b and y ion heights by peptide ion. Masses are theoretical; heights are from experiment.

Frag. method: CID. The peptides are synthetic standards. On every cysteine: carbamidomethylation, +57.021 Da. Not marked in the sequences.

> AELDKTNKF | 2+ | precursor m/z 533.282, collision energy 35
```
166.086,128 <y1>
201.087,549 <b2>
255.140,14 <y4(2+)>
279.150,15 <b5(2+)>
294.181,70 <y2>
314.171,92 <b3>
319.187,15 <y5(2+)>
376.701,28 <y6(2+)>
386.695,53 <b7(2+)>
408.224,62 <y3>
429.198,207 <b4>
433.243,1000 <y7(2+)>
450.743,614 <b8(2+)>
497.764,206 <y8(2+)>
509.272,260 <y4>
557.293,53 <b5>
637.367,402 <y5>
658.341,55 <b6>
752.394,398 <y6>
772.384,171 <b7>
865.478,499 <y7>
900.479,270 <b8>
994.520,7 <y8>
```

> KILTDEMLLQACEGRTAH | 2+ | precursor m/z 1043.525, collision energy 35
```
328.162,17 <y3>
355.270,37 <b3>
456.318,20 <b4>
484.263,25 <y4>
515.230,14 <y9(2+)>
529.302,6 <b9(2+)>
541.284,153 <y5>
571.345,155 <b5>
593.331,5 <b10(2+)>
628.314,17 <y11(2+)>
670.327,108 <y6>
693.834,61 <y12(2+)>
700.388,107 <b6>
758.356,31 <y13(2+)>
773.386,1 <b13(2+)>
801.897,10 <b14(2+)>
815.869,33 <y14(2+)>
830.357,340 <y7>
831.428,233 <b7>
866.393,129 <y15(2+)>
879.948,37 <b15(2+)>
901.394,688 <y8>
922.935,264 <y16(2+)>
930.471,82 <b16(2+)>
944.512,374 <b8>
965.990,1000 <b17(2+)>
979.477,327 <y17(2+)>
1029.453,512 <y9>
1057.596,244 <b9>
1142.537,588 <y10>
1185.655,273 <b10>
1255.621,286 <y11>
1256.692,303 <b11>
1386.662,229 <y12>
1416.723,56 <b12>
1515.704,377 <y13>
1545.765,111 <b13>
1602.787,19 <b14>
1630.731,79 <y14>
1731.779,86 <y15>
1758.888,80 <b15>
1844.863,40 <y16>
1859.935,26 <b16>
1930.973,181 <b17>
1957.947,1 <y17>
```

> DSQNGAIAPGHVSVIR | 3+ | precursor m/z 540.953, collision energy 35
```
175.119,18 <y1>
203.066,33 <b2>
237.655,2 <y4(2+)>
287.190,3 <y5(2+)>
288.203,3 <y2>
331.125,37 <b3>
355.719,23 <y6(2+)>
384.230,9 <y7(2+)>
387.271,7 <y3>
432.756,728 <y8(2+)>
445.168,104 <b4>
468.275,1000 <y9(2+)>
524.744,563 <b11(2+)>
524.817,563 <y10(2+)>
560.335,268 <y11(2+)>
573.226,115 <b6>
573.372,115 <y5>
574.278,25 <b12(2+)>
588.846,715 <y12(2+)>
645.867,499 <y13(2+)>
667.328,8 <b14(2+)>
686.310,128 <b7>
709.897,107 <y14(2+)>
710.431,133 <y6>
753.413,3 <y15(2+)>
757.348,95 <b8>
767.452,4 <y7>
854.400,1 <b9>
864.505,46 <y8>
911.422,4 <b10>
935.542,15 <y9>
1048.481,3 <b11>
1048.626,3 <y10>
1119.663,1 <y11>
```

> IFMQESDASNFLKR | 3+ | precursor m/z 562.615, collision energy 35
```
175.119,3 <y1>
261.160,113 <b2>
282.187,1 <y4(2+)>
303.214,1 <y2>
339.208,1 <y5(2+)>
382.724,3 <y6(2+)>
392.200,10 <b3>
416.298,4 <y3>
418.243,16 <y7(2+)>
519.272,46 <y9(2+)>
520.259,12 <b4>
583.794,45 <y10(2+)>
647.823,145 <y11(2+)>
649.301,10 <b5>
677.409,2 <y5>
713.343,1000 <y12(2+)>
736.333,3 <b6>
764.441,2 <y6>
786.877,227 <y13(2+)>
835.478,4 <y7>
851.360,6 <b7>
922.398,1 <b8>
950.505,1 <y8>
1009.430,1 <b9>
1037.537,1 <y9>
1123.472,1 <b10>
1166.580,1 <y10>
1383.625,1 <b12>
```

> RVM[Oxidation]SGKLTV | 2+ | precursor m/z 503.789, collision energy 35
```
219.134,363 <y2>
256.177,26 <b2>
259.171,1 <y5(2+)>
274.136,5 <b5(2+)>
302.687,1 <y6(2+)>
332.218,55 <y3>
338.184,39 <b6(2+)>
376.205,4 <y7(2+)>
394.726,607 <b7(2+)>
403.212,126 <b3>
425.739,8 <y8(2+)>
445.250,1000 <b8(2+)>
460.313,19 <y4>
490.244,57 <b4>
517.334,10 <y5>
547.266,173 <b5>
604.366,17 <y6>
675.361,584 <b6>
751.402,7 <y7>
788.445,611 <b7>
850.470,12 <y8>
889.492,8 <b8>
```

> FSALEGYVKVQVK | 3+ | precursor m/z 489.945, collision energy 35
```
147.113,2 <y1>
235.108,94 <b2>
237.158,1 <y4(2+)>
246.181,1 <y2>
301.205,4 <y5(2+)>
306.145,10 <b3>
350.739,2 <y6(2+)>
374.240,3 <y3>
419.229,10 <b4>
432.271,2 <y7(2+)>
460.782,51 <y8(2+)>
473.308,13 <y4>
498.263,1 <b9(2+)>
525.303,49 <y9(2+)>
548.271,4 <b5>
581.845,179 <y10(2+)>
601.403,9 <y5>
605.293,3 <b6>
611.827,1 <b11(2+)>
617.364,1000 <y11(2+)>
660.880,400 <y12(2+)>
661.361,400 <b12(2+)>
700.472,3 <y6>
768.356,2 <b7>
863.535,1 <y7>
867.425,1 <b8>
920.556,2 <y8>
1222.647,1 <b11>
```

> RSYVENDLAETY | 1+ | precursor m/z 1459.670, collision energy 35
```
407.204,2 <b3>
483.209,1 <y4>
506.272,15 <b4>
596.293,1 <y5>
635.315,151 <b5>
711.320,1 <y6>
749.358,69 <b6>
825.362,1 <y7>
864.385,1000 <b7>
954.405,1 <y8>
977.469,48 <b8>
1048.506,64 <b9>
1053.474,1 <y9>
1177.548,391 <b10>
1216.537,13 <y10>
1278.596,80 <b11>
1303.569,2 <y11>
```